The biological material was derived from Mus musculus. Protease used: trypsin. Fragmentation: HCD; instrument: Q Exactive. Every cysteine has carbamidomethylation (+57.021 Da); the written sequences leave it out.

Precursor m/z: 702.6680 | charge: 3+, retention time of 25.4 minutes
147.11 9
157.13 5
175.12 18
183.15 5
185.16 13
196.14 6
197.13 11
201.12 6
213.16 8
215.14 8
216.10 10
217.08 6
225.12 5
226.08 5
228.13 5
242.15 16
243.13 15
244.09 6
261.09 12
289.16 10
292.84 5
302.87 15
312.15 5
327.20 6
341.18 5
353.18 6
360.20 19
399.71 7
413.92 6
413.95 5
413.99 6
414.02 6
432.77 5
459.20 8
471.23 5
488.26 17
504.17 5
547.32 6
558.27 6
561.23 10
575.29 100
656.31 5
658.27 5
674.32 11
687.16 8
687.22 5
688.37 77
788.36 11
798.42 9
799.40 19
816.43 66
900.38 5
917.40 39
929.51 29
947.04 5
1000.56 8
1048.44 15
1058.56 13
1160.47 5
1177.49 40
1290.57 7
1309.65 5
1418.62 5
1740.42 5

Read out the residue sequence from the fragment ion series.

The neutral mass calculated from the precursor m/z 702.6680 and charge 3+ is 2104.982 Da.

y ladder (C-terminus first), start = water + proton (19.018):
y1 175.12: +156.10 = R
y2 289.16: +114.04 = N
y3 360.20: +71.04 = A
y4 488.26: +128.06 = Q
y5 575.29: +87.03 = S
y6 688.37: +113.08 = L/I
y7 816.43: +128.06 = Q
y8 929.51: +113.08 = L/I
y9 1058.56: +129.05 = E
Spacing between the final y ion and MH+: 1047.43 = a gap, left open

In the b series, reading runs from the N-terminus and begins at a proton (1.007):
b ion 561.23: +560.22 = a gap, left open
b ion 674.32: +113.09 = L/I
b ion 788.36: +114.04 = N
b ion 917.40: +129.04 = E
b ion 1048.44: +131.04 = M
b ion 1177.49: +129.05 = E
b ion 1290.57: +113.08 = L/I
b ion 1418.62: +128.05 = Q

These steps get as far as [560.22 Da]LNEMELQLSQANR, leaving the gaps open. Each L may be isoleucine.

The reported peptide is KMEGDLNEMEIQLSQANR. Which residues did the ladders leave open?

KMEGD weighs 560.226, for the gap of 560.22.
The whole peptide comes to 2104.988 Da, against 2104.982 measured.

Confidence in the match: 0.99
Peak annotations:
175.12 → y1
201.12 → internal LS
215.14 → internal EI-CO
216.10 → internal SQ
225.12 → internal EI-H2O
226.08 → internal NE-H2O
228.13 → internal LN
242.15 → internal IQ
243.13 → internal EI
244.09 → internal NE
261.09 → internal ME
289.16 → y2
360.20 → y3
399.71 → y7-H2O(2+)
459.20 → b8(2+)
471.23 → y4-NH3
488.26 → y4
504.17 → internal NEME
558.27 → y5-NH3
561.23 → b5
575.29 → y5
656.31 → b6-H2O
674.32 → b6
688.37 → y6
788.36 → b7
798.42 → y7-H2O
799.40 → y7-NH3
816.43 → y7
900.38 → b8-NH3
917.40 → b8
929.51 → y8
1048.44 → b9
1058.56 → y9
1177.49 → b10
1290.57 → b11
1418.62 → b12